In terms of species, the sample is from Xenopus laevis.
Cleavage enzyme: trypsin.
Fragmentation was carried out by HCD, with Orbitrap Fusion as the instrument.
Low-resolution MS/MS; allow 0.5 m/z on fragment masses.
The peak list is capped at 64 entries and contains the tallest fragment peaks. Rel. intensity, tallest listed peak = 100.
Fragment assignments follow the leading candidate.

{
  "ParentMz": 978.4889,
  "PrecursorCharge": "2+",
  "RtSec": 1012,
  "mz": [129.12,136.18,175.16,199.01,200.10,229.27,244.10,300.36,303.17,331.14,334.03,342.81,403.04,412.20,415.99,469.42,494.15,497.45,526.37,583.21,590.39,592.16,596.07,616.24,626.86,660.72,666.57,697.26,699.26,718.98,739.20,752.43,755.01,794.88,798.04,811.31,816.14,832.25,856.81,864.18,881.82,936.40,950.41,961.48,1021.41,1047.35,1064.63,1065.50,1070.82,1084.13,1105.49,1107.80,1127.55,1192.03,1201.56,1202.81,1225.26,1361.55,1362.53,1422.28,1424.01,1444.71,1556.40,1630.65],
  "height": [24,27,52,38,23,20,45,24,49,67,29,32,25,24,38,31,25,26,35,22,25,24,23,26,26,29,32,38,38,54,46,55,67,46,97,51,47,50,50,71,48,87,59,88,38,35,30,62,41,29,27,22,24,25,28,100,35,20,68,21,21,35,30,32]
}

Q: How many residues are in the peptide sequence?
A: Its length is 19 residues.

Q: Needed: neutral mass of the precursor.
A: Taking the proton mass 1.00728 off the m/z and then multiplying by 2 gives 1954.963 Da.

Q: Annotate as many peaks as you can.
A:
- y1 +R, 175.16
- y3 +GV, 331.14
- y9, 936.40
- y10 +Q, 1064.63
- y11 +H, 1201.56
- y13 +DQ, 1444.71
- a2, 129.12
- y4 or b6-H2O, 494.15
- Y immonium, 136.18

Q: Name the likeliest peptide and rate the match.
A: VGAVNADQHQSLGGQYGVR
Estimated confidence: 99%

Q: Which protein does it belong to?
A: Protein disulfide-isomerase A6 (pdia6.S, Q7ZWN2), residues 78 to 96 (shared; other genes: 2).